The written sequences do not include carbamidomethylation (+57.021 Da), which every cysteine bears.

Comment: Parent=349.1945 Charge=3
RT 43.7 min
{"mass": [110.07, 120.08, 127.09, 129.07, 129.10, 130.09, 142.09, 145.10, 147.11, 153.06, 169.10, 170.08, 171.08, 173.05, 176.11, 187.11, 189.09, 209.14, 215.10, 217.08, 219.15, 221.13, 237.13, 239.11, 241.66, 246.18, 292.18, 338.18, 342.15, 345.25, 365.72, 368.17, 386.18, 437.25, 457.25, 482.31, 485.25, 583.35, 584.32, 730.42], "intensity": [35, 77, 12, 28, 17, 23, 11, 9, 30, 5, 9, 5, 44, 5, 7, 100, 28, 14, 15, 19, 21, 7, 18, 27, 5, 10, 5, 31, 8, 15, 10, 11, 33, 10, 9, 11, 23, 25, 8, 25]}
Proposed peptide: TDVFTHVVK, confident, 99%
Formula: C48H76N12O14
Precursor mass error: +1.2 ppm
Bonds covered: 7 of 8
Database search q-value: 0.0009
Observed mass: 1044.562 Da
Residues whose order the peaks leave open: T1-D2
Assignments: y1 (147.11), y2 (246.18), y3 (345.25), y4 (482.31), y4++ (241.66), y5 (583.35), y5++ (292.18), y6 (730.42), y6++ (365.72), b2 (217.08), y1-H2O (129.10), y1-NH3 (130.09), a2 (189.09), int THV (338.18), int FTH-H2O (368.17), int FTH (386.18), int THVV (437.25), int VFTH (485.25), imm. H (110.07), imm. F (120.08)

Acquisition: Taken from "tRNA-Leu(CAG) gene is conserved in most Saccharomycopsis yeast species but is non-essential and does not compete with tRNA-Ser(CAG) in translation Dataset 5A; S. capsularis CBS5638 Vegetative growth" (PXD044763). The sample was obtained from Saccharomycopsis capsularis. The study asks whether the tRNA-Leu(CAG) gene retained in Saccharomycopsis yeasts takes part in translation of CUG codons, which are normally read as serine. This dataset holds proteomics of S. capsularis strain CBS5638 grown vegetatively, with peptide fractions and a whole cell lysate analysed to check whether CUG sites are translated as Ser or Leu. Conditions of this sample: strain: CBS5638; material: cells; time: 3 days (vegetative growth); medium: YPD agar. Digestion: trypsin. Fragmentation: HCD; instrument: Q Exactive.